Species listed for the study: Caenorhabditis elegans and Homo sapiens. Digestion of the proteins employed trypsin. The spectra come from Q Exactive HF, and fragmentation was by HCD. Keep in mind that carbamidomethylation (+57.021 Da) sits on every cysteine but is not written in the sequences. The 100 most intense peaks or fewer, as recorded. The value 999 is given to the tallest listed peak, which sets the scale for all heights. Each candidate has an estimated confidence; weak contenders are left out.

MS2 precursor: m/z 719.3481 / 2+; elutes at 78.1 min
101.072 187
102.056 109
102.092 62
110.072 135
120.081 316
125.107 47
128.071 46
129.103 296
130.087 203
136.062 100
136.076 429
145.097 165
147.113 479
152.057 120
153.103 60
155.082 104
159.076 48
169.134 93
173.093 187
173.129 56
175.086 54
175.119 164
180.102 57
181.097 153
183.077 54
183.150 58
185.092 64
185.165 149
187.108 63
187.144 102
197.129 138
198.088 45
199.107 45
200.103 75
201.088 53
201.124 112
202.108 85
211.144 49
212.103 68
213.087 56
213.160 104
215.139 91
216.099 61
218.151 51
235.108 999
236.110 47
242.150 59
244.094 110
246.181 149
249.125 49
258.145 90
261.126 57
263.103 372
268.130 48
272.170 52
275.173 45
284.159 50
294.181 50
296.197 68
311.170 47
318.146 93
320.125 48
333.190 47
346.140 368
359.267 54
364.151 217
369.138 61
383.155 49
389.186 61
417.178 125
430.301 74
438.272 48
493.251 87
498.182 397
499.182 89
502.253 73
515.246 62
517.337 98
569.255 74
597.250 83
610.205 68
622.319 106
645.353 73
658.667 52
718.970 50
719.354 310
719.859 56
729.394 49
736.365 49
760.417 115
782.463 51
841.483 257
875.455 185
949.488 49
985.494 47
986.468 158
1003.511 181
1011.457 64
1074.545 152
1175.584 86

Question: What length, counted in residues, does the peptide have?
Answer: A total of 13 residues.

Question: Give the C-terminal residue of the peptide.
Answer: K (lysine).

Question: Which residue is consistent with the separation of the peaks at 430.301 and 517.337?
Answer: Between the peaks lies a gap of 87.036, matching serine (S), for which the residue mass is 87.032.

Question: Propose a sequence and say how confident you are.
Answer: DFTAQDNESALVK
Posterior probability: 99%

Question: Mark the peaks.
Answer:
* 147.11 = y1 +K
* 246.18 = y2 +V
* 359.27 = y3 +L
* 430.30 = y4 +A
* 517.34 = y5 +S
* 760.42 = y7 +NE
* 875.46 = y8 +D
* 1003.51 = y9 +Q
* 502.25 = y9^2
* 1074.55 = y10 +A
* 1175.58 = y11 +T
* 263.10 = b2 +DF
* 364.15 = b3 +T
* 129.10 = y1-H2O
* 130.09 = y1-NH3
* 985.49 = y9-H2O
* 986.47 = y9-NH3
* 493.25 = y9-H2O^2
* 346.14 = b3-H2O
* 417.18 = b4-H2O
* 235.11 = a2
* 101.07 = Imm-Q
* 102.06 = Imm-E
* 120.08 = Imm-F
* 236.11 = a2 iso1

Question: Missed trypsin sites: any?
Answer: No missed sites.

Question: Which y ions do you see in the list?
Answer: y1, y2, y3, y4, y5, y7, y8, y9, y10 and y11.

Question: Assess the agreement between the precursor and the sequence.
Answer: Theoretical m/z 719.3464; mass error +2.3 ppm.

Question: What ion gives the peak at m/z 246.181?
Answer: The ion y2 gives the peak at m/z 246.181; it corresponds to the last 2 residues (VK), charge 1+.